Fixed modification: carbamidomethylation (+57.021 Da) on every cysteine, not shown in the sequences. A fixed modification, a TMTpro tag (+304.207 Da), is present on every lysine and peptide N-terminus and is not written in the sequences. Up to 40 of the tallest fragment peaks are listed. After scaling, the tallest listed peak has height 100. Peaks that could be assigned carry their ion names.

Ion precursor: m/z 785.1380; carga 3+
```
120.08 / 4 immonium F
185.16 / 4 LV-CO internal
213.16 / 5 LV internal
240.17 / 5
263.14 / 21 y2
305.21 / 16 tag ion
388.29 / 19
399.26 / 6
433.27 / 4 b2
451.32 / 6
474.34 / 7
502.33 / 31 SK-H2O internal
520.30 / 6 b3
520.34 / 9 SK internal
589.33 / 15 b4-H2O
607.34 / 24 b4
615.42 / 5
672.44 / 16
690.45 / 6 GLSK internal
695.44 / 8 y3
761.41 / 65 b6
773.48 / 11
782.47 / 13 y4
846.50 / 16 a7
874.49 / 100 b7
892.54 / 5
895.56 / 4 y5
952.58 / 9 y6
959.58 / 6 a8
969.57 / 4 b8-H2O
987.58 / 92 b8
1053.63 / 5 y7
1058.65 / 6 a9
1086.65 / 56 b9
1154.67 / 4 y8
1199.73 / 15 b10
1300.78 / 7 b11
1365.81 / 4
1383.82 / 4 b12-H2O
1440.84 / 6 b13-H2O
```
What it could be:
1. GASSPGILVLTTGLSKPF [99%]
PTMs: only the fixed ones | Intensity explained: 87% | Backbone bonds with an ion: 14 of 17 | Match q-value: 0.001 | Protein: Rho guanine nucleotide exchange factor 7 (Arhgef7, O55043) | Position in protein: 212-229 | Neutral mass: 2352.392 Da | Specificity: one end was not made by the enzyme | Residues the ladder does not order: G1-A2, P5-G6, P17-F18

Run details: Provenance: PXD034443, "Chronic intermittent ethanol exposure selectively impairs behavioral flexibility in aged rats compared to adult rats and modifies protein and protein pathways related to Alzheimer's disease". Sampled organism(s): Rattus norvegicus. Experimental condition: material: hippocampus; time: young adult (8 weeks old at start); tmt mix: ethanol gavage and water gavage rats; fraction: 23. Protein cleavage by trypsin. Instrument | Q Exactive HF.